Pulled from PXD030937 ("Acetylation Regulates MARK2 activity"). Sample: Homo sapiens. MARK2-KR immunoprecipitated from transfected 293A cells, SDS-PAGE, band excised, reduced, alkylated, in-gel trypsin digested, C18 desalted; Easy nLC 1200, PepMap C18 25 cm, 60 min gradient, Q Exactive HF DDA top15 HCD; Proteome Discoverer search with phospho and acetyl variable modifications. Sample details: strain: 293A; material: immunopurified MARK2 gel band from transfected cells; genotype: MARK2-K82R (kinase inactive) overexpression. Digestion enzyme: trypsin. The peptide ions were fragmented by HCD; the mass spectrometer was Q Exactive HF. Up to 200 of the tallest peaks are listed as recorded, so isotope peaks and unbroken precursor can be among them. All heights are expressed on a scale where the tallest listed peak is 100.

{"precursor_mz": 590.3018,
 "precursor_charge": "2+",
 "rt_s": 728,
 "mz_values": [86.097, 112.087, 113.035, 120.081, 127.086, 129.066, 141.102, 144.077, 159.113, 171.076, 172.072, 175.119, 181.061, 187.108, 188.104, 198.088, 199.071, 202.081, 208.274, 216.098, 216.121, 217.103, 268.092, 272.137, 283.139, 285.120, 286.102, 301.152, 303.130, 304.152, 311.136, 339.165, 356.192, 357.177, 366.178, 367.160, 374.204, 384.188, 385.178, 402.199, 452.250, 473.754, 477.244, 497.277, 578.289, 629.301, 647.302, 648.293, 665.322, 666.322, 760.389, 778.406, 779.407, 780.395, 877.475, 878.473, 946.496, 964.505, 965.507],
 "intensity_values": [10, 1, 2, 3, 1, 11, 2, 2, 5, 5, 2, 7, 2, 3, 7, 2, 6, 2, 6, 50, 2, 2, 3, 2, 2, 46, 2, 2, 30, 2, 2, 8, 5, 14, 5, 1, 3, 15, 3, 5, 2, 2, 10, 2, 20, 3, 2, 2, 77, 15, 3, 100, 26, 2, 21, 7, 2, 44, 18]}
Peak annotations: 86.097 imm. L/I, 112.087 imm. R-NH3, 159.113 int(SV-CO), 175.119 y1+, 187.108 int(SV), 188.104 a2+, 198.088 b2-H2O+, 199.071 b2-NH3+, 202.081 int(NS), 216.098 b2+, 217.103 b2+ 13C, 272.137 y2-NH3+, 283.139 int(NSV-H2O), 285.120 b3-H2O+, 286.102 b3-NH3+, 301.152 int(NSV), 303.130 b3+, 374.204 a4+, 384.188 b4-H2O+, 402.199 b4+, 473.754 y9-H2O++, 477.244 y4+, 497.277 b5-H2O+, 578.289 y5+, 648.293 y6-NH3+, 665.322 y6+, 666.322 y6+ 13C, 760.389 y7-H2O+, 778.406 y7+, 779.407 y7+ 13C, 877.475 y8+, 878.473 y8+ 13C, 946.496 y9-H2O+, 964.505 y9+, 965.507 y9+ 13C
Best hit: TNSVLSTSTNR [0.99]
Modified residues: none
Formula: C46H82N16O20
Calculated mass: 1178.5891 Da
Error: -0.1 ppm
Share of listed intensity explained: 86%
Backbone bonds with an ion: 7 of 10
Taxon: Homo sapiens
Termini: one end was not made by the enzyme
Order taken from the database: T1-N2, S8-N10